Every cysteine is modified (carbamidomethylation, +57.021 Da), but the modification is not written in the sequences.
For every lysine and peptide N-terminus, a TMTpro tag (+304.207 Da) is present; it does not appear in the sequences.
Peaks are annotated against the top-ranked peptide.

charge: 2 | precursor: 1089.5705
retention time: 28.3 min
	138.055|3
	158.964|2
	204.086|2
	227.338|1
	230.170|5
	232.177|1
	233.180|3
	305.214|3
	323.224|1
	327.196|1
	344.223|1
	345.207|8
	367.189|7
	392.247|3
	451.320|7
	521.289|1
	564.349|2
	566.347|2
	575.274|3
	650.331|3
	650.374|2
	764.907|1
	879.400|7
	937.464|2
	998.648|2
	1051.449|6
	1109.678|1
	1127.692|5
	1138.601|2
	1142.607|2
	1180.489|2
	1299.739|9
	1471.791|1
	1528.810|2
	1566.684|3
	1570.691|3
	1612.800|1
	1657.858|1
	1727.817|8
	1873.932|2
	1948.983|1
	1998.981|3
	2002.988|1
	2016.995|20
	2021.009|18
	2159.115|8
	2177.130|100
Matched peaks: 451.320 = y1 +K; 566.347 = y2 +D; 998.648 = y3 +K; 1127.692 = y4 +E; 1299.739 = y6 +GD; 650.374 = y6 2+; 1471.791 = y8 +GD; 1528.810 = y9 +G; 764.907 = y9 2+; 1657.858 = y10 +E; 392.247 = b1 +S; 521.289 = b2 +E; 650.331 = b3 +E; 879.400 = b6 +GGD; 1051.449 = b8 +GD; 1180.489 = b9 +E; 1612.800 = b10 +K; 1727.817 = b11 +D; 1109.678 = y4-H2O; 305.214 = cleaved tag
Sequence: SEEGGDGDEKDK
Est. probability: 0.99
Alternatives: none close
Precursor mass error: -0.2 ppm
Cleavages seen: 9 of 11
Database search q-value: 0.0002
Neutral mass: 2177.126 Da
Order not fixed by the main ion series: G5-D6, G7-D8

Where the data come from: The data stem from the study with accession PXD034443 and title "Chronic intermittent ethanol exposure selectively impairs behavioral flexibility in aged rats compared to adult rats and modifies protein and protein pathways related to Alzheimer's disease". The sample comes from Rattus norvegicus. Sample details: material: hippocampus; time: aged (70 weeks old at start); tmt mix: ethanol gavage and water gavage rats; fraction: 12. The proteins were cleaved with trypsin. Spectra were acquired on Q Exactive HF.